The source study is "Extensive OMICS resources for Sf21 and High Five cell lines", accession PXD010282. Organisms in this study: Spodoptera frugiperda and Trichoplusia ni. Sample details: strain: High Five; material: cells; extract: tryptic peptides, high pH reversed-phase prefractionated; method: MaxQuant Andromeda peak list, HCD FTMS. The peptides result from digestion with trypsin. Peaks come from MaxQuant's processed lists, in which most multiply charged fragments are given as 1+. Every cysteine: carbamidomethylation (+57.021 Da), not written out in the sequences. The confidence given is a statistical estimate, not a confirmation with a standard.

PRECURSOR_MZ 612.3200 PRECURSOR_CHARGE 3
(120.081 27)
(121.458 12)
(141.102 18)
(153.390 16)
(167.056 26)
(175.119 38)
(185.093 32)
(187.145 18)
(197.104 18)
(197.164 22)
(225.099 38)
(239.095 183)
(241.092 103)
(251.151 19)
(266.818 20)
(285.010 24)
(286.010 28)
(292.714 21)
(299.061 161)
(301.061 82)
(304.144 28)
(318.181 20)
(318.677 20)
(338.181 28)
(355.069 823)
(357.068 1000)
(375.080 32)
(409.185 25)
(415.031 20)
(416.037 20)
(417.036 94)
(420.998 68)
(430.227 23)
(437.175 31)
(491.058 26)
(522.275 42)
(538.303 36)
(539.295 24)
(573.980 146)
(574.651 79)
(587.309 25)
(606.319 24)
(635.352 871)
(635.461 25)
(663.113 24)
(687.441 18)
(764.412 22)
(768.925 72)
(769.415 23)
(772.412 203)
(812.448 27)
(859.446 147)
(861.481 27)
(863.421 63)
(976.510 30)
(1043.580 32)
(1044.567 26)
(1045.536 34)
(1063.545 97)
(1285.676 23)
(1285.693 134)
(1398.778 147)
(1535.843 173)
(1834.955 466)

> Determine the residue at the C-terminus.
Arginine, i.e. R.

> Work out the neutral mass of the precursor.
Taking the proton mass 1.00728 off the m/z and then multiplying by 3 gives 1833.938 Da.

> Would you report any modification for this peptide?
None to report.

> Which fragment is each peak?
y1 (175.12), a2 (185.09), y5++ (318.18), internal SHL (338.18), a4 (409.19), y7++ (430.23), b4 (437.18), y4 (538.30), y15+++ (573.98), precursor-H2O+++ (606.32), y5 (635.35), y6 (772.41), y7 (859.45), b8 (863.42), b9 (976.51), y9 (1043.58), b10-H2O (1045.54), b10 (1063.55), y11 (1285.69), y12 (1398.78), y13 (1535.84), precursor (1834.96)

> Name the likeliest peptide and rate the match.
DPSHLLEALSHPSYIR (very high, 99%)